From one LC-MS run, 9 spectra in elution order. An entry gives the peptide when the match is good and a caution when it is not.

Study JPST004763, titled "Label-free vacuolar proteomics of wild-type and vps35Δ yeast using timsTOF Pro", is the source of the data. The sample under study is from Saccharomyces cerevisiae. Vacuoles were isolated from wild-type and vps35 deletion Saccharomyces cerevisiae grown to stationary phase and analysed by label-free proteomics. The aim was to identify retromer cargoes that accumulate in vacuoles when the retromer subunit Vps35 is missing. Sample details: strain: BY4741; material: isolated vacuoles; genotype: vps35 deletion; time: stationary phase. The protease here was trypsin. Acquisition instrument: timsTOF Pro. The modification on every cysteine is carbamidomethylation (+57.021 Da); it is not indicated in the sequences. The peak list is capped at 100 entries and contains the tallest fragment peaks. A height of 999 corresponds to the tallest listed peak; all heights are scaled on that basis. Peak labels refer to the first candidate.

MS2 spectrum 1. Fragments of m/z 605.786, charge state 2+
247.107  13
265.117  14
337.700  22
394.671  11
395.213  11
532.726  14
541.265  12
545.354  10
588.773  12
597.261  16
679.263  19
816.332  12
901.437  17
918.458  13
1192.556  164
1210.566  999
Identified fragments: 265.12 a2, 337.70 y5²⁺, 395.21 y6²⁺, 541.27 y8²⁺, 545.35 y4, 901.44 y7-NH3, 918.46 y7, 1210.57 parent
Peptide candidates: {"EYEDETLRR": "90%"}
Modifications: none; Molecular formula: C50H79N15O20; Monoisotopic mass: 1209.5626 Da; Backbone bonds with an ion: 5 of 8; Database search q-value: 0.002; Organism: Saccharomyces cerevisiae; Precursor neutral mass: 1209.557 Da; Stretches of unproven order: T6-R9

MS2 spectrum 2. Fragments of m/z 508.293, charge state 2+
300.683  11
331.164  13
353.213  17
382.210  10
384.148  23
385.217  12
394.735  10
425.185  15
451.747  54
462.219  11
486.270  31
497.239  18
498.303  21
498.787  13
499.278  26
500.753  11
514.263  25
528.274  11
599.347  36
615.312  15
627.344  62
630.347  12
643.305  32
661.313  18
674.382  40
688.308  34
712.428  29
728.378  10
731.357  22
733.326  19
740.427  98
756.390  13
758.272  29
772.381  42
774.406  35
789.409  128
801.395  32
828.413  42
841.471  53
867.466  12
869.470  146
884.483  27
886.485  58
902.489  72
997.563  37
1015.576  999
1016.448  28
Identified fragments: 385.22 int. IDR, 451.75 y7²⁺, 498.30 b4, 514.26 int. IDRE, 528.27 int. REIE, 599.35 a5, 627.34 b5, 674.38 y5, 712.43 a6, 740.43 b6, 772.38 y6-NH3, 789.41 y6, 841.47 a7, 869.47 b7, 884.48 y7-H2O, 902.49 y7, 1015.58 parent
Peptide candidates: {"IIDREIEK": "99%"}
Modifications: none; Molecular formula: C44H78N12O15; Monoisotopic mass: 1014.5710 Da; Backbone bonds with an ion: 7 of 7; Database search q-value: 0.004; Organism: Saccharomyces cerevisiae; Precursor neutral mass: 1014.571 Da; Stretches of unproven order: none

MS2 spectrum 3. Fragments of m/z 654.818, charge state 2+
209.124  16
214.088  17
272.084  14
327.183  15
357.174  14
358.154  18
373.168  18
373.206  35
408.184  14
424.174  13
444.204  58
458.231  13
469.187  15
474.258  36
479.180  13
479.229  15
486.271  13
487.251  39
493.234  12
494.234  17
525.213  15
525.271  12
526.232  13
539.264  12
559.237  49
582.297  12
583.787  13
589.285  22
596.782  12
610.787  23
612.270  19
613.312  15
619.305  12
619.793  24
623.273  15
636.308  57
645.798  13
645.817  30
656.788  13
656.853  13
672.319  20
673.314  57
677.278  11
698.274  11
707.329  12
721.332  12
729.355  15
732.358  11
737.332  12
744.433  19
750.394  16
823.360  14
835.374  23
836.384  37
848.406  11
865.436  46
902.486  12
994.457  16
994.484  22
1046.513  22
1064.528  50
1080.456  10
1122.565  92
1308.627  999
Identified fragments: none
Peptide candidates: no reliable match
Precursor neutral mass: 1307.621 Da

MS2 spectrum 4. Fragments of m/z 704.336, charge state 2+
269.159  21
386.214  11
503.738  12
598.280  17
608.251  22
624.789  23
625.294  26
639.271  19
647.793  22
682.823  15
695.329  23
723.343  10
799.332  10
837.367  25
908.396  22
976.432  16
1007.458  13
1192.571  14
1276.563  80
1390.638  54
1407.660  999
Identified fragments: none
Peptide candidates: unidentified
Precursor neutral mass: 1406.657 Da

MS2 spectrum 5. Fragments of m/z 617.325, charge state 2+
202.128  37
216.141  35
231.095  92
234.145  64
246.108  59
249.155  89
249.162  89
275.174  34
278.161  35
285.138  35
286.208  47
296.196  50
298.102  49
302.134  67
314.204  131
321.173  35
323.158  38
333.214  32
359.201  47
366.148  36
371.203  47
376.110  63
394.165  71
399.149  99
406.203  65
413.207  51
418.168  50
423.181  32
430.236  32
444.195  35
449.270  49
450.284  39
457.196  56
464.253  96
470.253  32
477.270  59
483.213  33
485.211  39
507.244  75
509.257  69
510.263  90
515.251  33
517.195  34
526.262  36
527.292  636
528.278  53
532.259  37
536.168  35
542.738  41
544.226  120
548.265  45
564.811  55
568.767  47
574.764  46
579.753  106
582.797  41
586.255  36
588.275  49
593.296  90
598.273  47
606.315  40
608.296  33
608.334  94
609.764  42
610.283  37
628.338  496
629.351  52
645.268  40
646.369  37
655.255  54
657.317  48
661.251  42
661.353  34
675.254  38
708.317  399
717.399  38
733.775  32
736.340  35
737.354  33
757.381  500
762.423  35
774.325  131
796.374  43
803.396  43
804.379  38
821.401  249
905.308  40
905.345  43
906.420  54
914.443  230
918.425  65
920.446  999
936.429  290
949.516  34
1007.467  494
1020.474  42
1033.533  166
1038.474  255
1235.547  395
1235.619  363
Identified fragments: none
Peptide candidates: no reliable match
Precursor neutral mass: 1232.635 Da

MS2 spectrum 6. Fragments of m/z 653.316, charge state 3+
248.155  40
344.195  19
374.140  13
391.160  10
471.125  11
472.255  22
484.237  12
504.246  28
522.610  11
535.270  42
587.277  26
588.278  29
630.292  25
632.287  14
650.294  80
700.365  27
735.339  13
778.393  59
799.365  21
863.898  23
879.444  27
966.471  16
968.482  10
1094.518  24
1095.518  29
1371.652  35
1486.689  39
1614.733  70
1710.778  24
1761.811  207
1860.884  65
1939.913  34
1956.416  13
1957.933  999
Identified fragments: none
Peptide candidates: no reliable match
Precursor neutral mass: 1956.926 Da

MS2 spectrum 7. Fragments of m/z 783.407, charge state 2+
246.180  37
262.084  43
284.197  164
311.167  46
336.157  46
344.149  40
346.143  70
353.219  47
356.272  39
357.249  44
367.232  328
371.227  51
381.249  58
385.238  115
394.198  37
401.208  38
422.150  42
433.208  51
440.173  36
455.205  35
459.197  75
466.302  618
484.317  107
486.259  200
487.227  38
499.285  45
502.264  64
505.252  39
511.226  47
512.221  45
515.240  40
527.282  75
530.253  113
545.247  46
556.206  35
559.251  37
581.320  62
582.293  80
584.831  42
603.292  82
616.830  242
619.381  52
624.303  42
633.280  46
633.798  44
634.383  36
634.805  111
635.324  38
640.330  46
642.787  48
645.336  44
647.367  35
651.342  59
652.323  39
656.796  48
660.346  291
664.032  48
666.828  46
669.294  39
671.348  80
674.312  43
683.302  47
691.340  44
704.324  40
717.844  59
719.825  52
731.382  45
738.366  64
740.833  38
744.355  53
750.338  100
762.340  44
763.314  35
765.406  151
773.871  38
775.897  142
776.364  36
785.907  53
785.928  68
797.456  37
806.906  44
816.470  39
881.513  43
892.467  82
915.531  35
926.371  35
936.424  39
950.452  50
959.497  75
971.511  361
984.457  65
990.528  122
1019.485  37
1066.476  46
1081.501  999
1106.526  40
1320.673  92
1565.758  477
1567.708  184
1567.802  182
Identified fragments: none
Peptide candidates: unidentified
Precursor neutral mass: 1564.799 Da

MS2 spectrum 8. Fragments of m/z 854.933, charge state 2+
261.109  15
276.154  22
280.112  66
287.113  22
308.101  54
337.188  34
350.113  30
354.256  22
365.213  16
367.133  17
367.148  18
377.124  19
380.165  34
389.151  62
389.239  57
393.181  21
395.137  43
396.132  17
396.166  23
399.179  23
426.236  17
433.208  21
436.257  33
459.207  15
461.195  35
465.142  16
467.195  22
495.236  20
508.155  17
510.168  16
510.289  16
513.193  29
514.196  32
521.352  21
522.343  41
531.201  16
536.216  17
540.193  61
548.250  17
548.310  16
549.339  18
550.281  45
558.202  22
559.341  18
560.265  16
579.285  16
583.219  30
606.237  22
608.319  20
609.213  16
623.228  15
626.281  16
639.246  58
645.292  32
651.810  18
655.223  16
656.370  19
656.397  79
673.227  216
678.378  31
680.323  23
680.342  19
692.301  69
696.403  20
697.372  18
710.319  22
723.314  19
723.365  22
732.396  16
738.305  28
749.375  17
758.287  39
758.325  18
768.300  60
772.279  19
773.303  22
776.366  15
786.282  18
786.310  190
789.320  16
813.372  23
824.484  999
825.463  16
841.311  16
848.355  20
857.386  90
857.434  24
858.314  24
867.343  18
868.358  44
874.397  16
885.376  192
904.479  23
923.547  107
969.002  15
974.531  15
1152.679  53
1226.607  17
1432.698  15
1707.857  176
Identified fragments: none
Peptide candidates: unassigned
Precursor neutral mass: 1707.851 Da

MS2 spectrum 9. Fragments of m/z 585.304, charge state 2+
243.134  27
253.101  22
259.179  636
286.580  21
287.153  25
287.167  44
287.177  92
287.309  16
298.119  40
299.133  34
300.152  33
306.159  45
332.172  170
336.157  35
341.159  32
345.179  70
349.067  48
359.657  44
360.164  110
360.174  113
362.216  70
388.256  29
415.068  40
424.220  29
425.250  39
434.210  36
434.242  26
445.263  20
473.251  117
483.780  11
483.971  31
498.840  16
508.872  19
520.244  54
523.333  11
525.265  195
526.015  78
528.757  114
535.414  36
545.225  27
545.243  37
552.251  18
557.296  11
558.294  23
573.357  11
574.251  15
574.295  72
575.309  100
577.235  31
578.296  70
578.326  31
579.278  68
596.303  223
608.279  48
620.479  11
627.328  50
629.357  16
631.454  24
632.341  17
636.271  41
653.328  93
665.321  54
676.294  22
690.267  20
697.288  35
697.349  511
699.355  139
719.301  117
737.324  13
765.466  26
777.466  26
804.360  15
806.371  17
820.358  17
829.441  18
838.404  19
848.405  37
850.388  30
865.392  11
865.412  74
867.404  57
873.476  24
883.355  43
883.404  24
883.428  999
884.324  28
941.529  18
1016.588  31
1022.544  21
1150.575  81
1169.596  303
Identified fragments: none
Peptide candidates: unknown
Precursor neutral mass: 1168.593 Da